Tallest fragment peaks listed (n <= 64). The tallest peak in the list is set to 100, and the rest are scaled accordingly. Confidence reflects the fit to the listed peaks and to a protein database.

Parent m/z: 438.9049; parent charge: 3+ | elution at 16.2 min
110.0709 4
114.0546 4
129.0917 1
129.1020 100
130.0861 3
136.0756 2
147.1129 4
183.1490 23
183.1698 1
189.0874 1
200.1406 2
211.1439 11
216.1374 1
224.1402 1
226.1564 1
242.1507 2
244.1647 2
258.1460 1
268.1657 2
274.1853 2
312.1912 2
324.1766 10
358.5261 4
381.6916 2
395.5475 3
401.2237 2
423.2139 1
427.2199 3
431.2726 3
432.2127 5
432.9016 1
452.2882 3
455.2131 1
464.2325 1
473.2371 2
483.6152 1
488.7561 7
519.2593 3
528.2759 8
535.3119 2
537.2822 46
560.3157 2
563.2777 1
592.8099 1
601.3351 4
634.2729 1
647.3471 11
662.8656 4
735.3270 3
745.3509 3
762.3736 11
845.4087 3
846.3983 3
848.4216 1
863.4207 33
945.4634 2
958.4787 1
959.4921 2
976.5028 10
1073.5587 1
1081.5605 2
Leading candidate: (+42.01)-AKPLTDSERQK
Probability: 0.99
PTMs: acetylation on the N-terminus; Molecular formula: C55H95N17O20; Intensity explained: 88%; Bond coverage: 9 of 10; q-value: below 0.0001; Organism: Mus musculus; Measured neutral mass: 1313.693 Da; Order not shown by the fragments: R9-Q10
Assignments:
114.0546  b1
129.1020  y1-H2O
130.0861  y1-NH3
147.1129  y1
183.1490  internal-PL-CO
211.1439  internal-PL
216.1374  y3++
224.1402  b2-H2O
226.1564  internal-KP
242.1507  b2
258.1460  y2-NH3
268.1657  b5-H2O++
312.1912  internal-PLT
324.1766  y5++
358.5261  y9+++
381.6916  y6++
401.2237  y10+++
423.2139  y7-H2O++
427.2199  internal-PLTD
431.2726  y3
432.2127  y7++
432.9016  p-H2O+++
452.2882  b4
488.7561  y8++
528.2759  y9-H2O++
537.2822  y9++
560.3157  y4
601.3351  y10++
647.3471  y5
745.3509  y6-NH3
762.3736  y6
845.4087  y7-H2O
846.3983  y7-NH3
863.4207  y7
976.5028  y8
1073.5587  y9

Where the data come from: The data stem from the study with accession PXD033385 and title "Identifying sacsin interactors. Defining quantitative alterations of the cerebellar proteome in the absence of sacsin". The study's record names Homo sapiens and Mus musculus. Digestion of the proteins employed trypsin. The peptide ions were fragmented by HCD.